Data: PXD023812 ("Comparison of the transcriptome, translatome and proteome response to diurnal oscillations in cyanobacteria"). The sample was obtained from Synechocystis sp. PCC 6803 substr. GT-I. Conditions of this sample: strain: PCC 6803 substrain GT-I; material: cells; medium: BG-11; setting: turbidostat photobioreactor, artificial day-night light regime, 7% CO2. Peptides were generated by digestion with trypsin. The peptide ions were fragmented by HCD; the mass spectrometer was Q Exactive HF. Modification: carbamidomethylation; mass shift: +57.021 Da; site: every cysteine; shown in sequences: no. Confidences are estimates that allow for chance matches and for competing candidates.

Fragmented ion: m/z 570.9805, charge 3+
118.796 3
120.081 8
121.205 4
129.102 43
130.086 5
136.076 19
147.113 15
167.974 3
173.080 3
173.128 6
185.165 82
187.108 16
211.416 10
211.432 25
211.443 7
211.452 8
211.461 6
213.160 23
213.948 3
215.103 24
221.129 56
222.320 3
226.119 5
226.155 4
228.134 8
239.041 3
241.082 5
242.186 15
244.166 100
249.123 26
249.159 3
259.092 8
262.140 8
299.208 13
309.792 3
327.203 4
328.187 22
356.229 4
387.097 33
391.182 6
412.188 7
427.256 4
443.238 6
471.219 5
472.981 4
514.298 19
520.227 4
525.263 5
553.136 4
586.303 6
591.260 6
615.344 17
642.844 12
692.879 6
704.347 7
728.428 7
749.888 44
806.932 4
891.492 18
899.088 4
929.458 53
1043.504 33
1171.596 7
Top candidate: VIDVLKNPQLAEEDK [0.99]
Formula: C75H127N19O26
Precursor mass error: -0.2 ppm
Explained intensity: 42%
Bond coverage: 12 of 14
Species: Synechocystis sp.
Observed mass: 1709.920 Da
Order not shown by the fragments: V1-I2, P8-Q9
Peak assignments: [(129.10, "y(1)-H2O"), (130.09, "y(1)-NH3"), (147.11, "y(1)"), (185.17, "a(2)"), (213.16, "b(2)"), (262.14, "y(2)"), (328.19, "b(3)"), (356.23, "int. LKN"), (391.18, "y(3)"), (427.26, "b(4)"), (520.23, "y(4)"), (586.30, "y(10)++"), (591.26, "y(5)"), (642.84, "y(11)++"), (704.35, "y(6)"), (749.89, "y(13)++"), (929.46, "y(8)"), (1043.50, "y(9)"), (1171.60, "y(10)")]